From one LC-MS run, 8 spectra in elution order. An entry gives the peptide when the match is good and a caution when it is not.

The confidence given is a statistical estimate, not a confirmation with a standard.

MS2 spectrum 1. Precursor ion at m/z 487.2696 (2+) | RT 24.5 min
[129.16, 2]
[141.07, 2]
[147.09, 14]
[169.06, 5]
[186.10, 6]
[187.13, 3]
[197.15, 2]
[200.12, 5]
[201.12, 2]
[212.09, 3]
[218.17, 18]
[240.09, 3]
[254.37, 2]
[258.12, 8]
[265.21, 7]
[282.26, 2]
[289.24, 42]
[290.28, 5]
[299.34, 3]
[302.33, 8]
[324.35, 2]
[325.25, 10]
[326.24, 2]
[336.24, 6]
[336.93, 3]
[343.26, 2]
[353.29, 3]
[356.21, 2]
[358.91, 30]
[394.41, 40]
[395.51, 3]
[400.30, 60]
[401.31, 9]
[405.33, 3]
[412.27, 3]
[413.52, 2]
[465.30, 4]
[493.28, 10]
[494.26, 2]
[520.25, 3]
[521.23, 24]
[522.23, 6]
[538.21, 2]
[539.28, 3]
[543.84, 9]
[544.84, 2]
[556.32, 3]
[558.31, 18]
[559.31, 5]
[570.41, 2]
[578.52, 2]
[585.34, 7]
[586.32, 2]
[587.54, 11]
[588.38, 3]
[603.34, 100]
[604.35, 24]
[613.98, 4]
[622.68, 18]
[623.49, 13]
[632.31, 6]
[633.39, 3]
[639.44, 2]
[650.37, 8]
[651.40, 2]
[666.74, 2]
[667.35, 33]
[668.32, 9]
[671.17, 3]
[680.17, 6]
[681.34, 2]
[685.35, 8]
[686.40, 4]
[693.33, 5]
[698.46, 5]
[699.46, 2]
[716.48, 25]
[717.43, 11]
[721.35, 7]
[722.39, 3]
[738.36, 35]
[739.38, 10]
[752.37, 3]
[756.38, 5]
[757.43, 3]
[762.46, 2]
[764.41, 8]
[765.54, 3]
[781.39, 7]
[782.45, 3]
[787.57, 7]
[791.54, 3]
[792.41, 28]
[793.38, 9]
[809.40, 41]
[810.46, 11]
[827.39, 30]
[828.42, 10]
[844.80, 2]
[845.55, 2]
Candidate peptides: {"EGALK(+57.02)EAAK": "leaning"}
Assignments:
  147.09 y1+
  169.06 b2-H2O+
  200.12 y2-H2O+
  218.17 y2+
  240.09 b3-H2O+
  258.12 b3+
  289.24 y3+
  358.91 y6++
  394.41 y7++
  538.21 b5-H2O+
  539.28 b5-NH3+
  556.32 b5+
  585.34 y5-H2O+
  603.34 y5+
  604.35 y5+ iso1
  667.35 b6-H2O+
  685.35 b6+
  686.40 b6+ iso1
  698.46 y6-H2O+
  716.48 y6+
  717.43 y6+ iso1
  738.36 b7-H2O+
  756.38 b7+
  757.43 b7+ iso1
  787.57 y7+
  809.40 b8-H2O+
  810.46 b8-H2O+ iso1
  827.39 b8+
  828.42 b8+ iso1

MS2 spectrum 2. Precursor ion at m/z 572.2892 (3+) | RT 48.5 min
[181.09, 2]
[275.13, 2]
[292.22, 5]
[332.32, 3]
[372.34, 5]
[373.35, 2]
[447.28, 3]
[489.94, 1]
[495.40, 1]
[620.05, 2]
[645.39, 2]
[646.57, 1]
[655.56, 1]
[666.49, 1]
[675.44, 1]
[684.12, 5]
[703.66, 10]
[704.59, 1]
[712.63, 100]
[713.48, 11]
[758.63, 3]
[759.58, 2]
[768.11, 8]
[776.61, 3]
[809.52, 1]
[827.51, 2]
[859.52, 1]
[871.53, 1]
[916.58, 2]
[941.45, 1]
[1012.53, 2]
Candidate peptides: {"YQGGANAGHTLVVN(+0.98)GQK": "fairly confident"}
PTMs: deamidation on N14
Organism: Bdellovibrio bacteriovorus
Order not shown by the fragments: Y1-Q2, G4-H9, L11-V13, G15-K17
Assignments:
  292.22 b2+
  332.32 y3+
  447.28 y4+
  684.12 y14++
  703.66 y15-H2O++
  712.63 y15++
  758.63 y7+
  859.52 y8+

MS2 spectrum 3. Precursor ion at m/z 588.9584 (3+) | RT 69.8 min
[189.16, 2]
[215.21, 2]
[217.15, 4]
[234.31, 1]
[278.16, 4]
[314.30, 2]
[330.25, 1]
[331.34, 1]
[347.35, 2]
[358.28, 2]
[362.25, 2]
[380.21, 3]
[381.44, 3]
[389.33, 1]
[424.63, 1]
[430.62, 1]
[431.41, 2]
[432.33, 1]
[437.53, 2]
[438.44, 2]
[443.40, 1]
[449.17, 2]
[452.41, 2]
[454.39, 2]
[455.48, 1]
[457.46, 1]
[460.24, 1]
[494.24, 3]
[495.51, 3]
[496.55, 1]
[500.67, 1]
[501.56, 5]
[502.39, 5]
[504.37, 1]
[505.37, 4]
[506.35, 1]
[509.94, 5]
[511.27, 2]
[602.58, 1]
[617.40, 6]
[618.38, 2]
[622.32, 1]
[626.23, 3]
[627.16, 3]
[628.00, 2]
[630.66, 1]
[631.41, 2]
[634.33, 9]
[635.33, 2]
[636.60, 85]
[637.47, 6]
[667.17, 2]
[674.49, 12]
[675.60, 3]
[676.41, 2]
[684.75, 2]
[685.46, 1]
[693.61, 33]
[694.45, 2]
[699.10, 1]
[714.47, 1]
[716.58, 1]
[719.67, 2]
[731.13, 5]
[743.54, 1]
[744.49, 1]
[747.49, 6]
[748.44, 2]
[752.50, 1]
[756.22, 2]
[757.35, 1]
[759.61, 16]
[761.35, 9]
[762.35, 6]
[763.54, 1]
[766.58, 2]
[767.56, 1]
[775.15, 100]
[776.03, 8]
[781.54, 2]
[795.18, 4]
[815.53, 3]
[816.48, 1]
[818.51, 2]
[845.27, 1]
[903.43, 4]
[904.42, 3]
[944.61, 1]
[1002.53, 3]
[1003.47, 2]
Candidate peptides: {"SEYNPGNK(+57.02)ALEFNPK": "leaning"}
Assignments:
  217.15 b2+
  380.21 b3+
  494.24 b4+
  502.39 y8++
  505.37 y4+
  506.35 y4+ iso1
  509.94 b9++
  617.40 y5-NH3+
  618.38 y5-NH3+ iso1
  634.33 y5+
  635.33 y5+ iso1
  636.60 y11++
  693.61 y12++
  747.49 y6+
  748.44 y6+ iso1
  761.35 b13++
  775.15 y13++
  818.51 y7+

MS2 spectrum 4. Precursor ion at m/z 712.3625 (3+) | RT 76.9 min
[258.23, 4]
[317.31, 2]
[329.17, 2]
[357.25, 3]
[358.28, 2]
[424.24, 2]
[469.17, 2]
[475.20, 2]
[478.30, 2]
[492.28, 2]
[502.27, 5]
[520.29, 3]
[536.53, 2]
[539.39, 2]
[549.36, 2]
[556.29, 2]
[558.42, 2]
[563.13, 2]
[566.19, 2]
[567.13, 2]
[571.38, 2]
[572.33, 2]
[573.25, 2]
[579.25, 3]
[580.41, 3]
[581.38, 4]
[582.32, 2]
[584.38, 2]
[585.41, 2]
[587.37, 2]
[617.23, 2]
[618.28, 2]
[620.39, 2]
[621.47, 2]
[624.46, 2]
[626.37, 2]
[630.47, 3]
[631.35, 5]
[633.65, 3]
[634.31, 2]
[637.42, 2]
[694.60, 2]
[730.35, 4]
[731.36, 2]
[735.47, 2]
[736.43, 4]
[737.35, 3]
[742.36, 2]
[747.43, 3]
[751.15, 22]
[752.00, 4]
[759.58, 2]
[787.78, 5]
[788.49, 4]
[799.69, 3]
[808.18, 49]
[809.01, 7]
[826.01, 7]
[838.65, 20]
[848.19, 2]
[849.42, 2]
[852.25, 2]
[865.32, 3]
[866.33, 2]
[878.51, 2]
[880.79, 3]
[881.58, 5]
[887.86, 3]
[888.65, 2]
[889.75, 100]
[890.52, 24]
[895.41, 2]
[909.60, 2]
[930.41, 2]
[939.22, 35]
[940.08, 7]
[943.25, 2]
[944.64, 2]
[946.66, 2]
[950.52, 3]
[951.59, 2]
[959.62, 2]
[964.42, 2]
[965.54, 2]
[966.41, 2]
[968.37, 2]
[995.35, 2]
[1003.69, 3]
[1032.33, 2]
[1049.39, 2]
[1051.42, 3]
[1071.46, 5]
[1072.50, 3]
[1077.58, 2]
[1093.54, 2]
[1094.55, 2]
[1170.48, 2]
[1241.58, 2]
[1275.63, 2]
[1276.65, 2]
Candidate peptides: {"AGEVYNLGGNSERQNLDVAK as its M+1 isotope": "leaning", "AGEVYN(+0.98)LGGNSERQNLDVAK": "doubtful", "AGEVYNLGGN(+0.98)SERQNLDVAK": "doubtful"}
Deamidation and a 13C precursor both add about 1 Da.
Assignments, assuming the first:
  258.23 b3+
  317.31 y3+
  357.25 b4+
  502.27 b5-H2O+
  520.29 b5+
  580.41 y10++
  637.42 y11++
  747.43 b7+
  751.15 y14++
  808.18 y15++
  889.75 y16++
  939.22 y17++
  1003.69 y18++
  1032.33 y19++

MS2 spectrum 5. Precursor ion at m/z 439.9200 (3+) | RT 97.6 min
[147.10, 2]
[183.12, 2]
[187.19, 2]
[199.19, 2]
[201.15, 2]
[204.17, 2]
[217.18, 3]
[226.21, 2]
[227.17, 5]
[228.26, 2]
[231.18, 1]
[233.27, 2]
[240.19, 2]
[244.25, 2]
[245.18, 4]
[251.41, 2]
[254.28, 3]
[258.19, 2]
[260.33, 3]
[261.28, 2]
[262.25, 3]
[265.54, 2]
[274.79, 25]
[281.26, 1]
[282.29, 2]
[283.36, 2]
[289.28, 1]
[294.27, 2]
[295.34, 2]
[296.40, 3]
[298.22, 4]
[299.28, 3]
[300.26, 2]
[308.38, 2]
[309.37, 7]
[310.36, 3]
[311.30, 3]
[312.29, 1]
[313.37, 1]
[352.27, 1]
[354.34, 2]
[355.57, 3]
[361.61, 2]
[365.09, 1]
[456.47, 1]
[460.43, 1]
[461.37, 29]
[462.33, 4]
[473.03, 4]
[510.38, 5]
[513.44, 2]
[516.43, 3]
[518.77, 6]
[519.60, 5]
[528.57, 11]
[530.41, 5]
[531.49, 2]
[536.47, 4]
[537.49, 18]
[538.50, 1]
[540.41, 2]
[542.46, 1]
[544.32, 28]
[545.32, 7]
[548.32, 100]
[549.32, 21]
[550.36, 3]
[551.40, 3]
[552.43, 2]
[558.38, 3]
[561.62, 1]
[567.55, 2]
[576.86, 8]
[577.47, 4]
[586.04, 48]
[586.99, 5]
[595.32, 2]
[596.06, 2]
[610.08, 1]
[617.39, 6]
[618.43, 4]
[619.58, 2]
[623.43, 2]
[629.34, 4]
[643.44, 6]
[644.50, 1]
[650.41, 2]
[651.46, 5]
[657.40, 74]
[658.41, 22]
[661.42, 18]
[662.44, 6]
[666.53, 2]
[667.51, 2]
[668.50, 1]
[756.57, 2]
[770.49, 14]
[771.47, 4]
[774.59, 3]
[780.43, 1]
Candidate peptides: {"FPEAVLLSAK(+58.01)GK": "tentative", "FPEAVLLSAKGK(+58.01)": "doubtful"}
The doubt is over which residue is modified.
Assignments, assuming the first:
  204.17 y2+
  217.18 a2+
  227.17 b2-H2O+
  245.18 b2+
  274.79 y5++
  461.37 y4+
  462.33 y4+ iso1
  528.57 y10-H2O++
  537.49 y10++
  544.32 b5+
  545.32 b5+ iso1
  548.32 y5+
  549.32 y5+ iso1
  576.86 y11-H2O++
  586.04 y11++
  657.40 b6+
  658.41 b6+ iso1
  661.42 y6+
  662.44 y6+ iso1
  770.49 b7+
  771.47 b7+ iso1
  774.59 y7+

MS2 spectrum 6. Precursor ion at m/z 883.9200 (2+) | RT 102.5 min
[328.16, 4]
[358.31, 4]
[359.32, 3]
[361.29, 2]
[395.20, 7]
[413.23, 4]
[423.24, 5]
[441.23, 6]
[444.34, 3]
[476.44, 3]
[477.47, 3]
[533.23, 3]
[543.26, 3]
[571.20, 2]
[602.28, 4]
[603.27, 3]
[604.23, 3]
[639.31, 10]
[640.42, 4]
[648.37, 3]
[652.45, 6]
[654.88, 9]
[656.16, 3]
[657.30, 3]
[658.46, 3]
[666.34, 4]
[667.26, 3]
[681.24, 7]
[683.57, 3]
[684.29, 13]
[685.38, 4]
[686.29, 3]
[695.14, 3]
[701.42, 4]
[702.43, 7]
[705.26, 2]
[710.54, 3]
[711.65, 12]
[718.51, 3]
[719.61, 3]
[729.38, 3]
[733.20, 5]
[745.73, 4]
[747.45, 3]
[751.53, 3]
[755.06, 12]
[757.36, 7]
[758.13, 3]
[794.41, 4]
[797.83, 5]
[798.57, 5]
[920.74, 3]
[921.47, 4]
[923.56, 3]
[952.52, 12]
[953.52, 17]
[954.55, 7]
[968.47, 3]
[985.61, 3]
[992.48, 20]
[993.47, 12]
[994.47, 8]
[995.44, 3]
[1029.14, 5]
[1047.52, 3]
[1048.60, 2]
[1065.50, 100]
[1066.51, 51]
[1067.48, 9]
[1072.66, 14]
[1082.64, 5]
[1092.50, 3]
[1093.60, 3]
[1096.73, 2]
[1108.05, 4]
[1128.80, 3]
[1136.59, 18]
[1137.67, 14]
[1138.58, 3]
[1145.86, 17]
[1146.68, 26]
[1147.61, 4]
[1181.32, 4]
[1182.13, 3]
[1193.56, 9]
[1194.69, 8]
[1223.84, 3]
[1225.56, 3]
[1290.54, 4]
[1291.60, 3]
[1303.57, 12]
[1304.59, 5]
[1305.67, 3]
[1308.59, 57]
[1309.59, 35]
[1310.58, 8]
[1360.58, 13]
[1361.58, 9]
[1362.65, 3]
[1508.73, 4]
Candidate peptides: {"EESIN(+0.98)GAPVTEYDLTK": "confident"}
PTMs: deamidation on N5
Organism: Bdellovibrio bacteriovorus
Order not shown by the fragments: V9-E11, Y12-D13, L14-K16
Assignments:
  328.16 b3-H2O+
  361.29 y3+
  441.23 b4-H2O+
  639.31 y5+
  640.42 y5+ iso1
  654.88 y12++
  684.29 b7-H2O+
  711.65 y13++
  755.06 y14++
  968.47 y8+
  1047.52 y9-H2O+
  1048.60 y9-H2O+ iso1
  1065.50 y9+
  1066.51 y9+ iso1
  1136.59 y10+
  1137.67 y10+ iso1
  1193.56 y11+
  1194.69 y11+ iso1
  1290.54 y12-H2O+
  1308.59 y12+
  1309.59 y12+ iso1
  1508.73 y14+

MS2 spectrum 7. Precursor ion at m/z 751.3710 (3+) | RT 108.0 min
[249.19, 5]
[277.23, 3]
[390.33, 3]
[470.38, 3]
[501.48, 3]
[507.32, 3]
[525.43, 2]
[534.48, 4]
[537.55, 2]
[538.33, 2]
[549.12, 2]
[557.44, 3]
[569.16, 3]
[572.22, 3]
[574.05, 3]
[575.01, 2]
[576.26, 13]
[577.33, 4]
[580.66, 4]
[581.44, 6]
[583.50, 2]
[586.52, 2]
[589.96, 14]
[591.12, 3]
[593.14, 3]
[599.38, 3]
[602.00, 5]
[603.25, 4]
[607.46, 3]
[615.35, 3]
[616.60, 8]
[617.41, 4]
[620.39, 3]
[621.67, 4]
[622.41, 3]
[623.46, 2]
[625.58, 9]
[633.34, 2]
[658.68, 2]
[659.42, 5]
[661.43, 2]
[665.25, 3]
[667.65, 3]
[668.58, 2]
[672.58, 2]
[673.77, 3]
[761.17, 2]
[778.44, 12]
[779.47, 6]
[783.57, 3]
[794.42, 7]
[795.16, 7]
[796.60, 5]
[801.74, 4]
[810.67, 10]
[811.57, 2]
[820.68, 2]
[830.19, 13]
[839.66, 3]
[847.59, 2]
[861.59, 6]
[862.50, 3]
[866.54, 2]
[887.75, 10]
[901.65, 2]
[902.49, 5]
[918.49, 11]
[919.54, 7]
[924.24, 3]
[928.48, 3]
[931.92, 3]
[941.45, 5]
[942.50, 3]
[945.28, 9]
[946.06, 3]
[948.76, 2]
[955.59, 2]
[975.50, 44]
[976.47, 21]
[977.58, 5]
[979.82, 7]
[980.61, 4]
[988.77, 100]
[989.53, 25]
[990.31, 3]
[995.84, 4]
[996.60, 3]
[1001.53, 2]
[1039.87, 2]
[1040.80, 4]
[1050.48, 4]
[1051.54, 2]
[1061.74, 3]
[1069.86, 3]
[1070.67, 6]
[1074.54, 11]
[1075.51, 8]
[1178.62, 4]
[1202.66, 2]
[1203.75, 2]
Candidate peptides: {"LYSDDALSK(+57.02)QVGGDIGWQSR": "leaning"}
Assignments:
  249.19 a2+
  277.23 b2+
  390.33 y3+
  576.26 y4+ or b5-H2O+
  589.96 b10++
  615.35 y5-H2O+
  633.34 y5+
  665.25 b6+
  778.44 b7+
  779.47 b7+ iso1
  794.42 y14++
  810.67 b15++
  830.19 y15++ or b16-H2O++
  887.75 y16++
  918.49 y8+
  919.54 y8+ iso1
  945.28 y17++
  975.50 y9+
  976.47 y9+ iso1
  988.77 y18++
  1050.48 b9+
  1051.54 b9+ iso1
  1074.54 y10+
  1075.51 y10+ iso1
  1178.62 b10+
  1202.66 y11+

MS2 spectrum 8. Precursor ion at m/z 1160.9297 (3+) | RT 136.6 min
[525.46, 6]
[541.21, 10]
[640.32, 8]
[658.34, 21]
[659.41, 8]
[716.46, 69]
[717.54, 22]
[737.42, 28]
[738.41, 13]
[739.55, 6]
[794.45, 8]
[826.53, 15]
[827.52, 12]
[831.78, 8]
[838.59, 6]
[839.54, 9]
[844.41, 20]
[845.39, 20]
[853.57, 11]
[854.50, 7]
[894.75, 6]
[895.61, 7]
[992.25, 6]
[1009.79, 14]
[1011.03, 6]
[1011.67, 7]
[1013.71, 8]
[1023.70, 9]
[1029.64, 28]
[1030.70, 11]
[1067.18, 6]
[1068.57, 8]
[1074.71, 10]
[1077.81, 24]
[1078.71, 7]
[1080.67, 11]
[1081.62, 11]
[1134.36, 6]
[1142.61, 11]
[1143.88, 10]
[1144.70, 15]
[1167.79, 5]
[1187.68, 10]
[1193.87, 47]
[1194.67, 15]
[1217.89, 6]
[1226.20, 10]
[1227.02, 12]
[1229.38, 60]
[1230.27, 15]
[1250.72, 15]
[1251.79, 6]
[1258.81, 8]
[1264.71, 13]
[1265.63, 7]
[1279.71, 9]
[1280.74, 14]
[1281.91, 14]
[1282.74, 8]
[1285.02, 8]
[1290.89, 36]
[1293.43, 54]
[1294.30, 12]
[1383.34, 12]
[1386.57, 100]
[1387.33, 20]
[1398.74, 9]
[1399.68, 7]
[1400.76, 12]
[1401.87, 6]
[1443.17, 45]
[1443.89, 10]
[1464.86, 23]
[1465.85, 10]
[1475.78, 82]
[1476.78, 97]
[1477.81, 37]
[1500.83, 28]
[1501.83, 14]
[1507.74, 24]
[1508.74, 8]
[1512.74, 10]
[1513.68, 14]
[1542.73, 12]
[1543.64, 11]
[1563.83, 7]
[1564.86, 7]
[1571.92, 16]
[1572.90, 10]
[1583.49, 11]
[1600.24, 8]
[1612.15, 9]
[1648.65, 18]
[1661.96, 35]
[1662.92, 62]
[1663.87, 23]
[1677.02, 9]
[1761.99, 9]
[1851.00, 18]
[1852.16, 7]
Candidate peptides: {"ALPNAELWQAVAPFLAREN(+0.98)MDLPTDPAWQSK": "leaning", "ALPNAELWQ(+0.98)AVAPFLARENMDLPTDPAWQSK": "doubtful"}
Organism: Bdellovibrio bacteriovorus
Assignments, assuming the first:
  716.46 y6+
  717.54 y6+ iso1
  895.61 b8+
  1011.67 y9-H2O+
  1023.70 b9+
  1029.64 y9+
  1030.70 y9+ iso1
  1142.61 y10+
  1144.70 y20++
  1193.87 b11+
  1217.89 b22-H2O++
  1227.02 b22++
  1229.38 y22++
  1264.71 b12+
  1265.63 b12+ iso1
  1293.43 y23++
  1383.34 b25++
  1386.57 y24++
  1443.17 y25++
  1507.74 y26++
  1600.24 y28++

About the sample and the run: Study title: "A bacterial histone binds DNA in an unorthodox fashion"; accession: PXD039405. Recorded for this sample: organism: Bdellovibrio bacteriovorus; material: cells; extract: sucrose gradient top fraction (soluble cytosolic proteins); method: LTQ Orbitrap Velos, CID, 120 min stepped gradient. Proteins were cut into peptides with trypsin. MS2 fragmentation method: CID. Fragment m/z values are accurate only to about 0.5.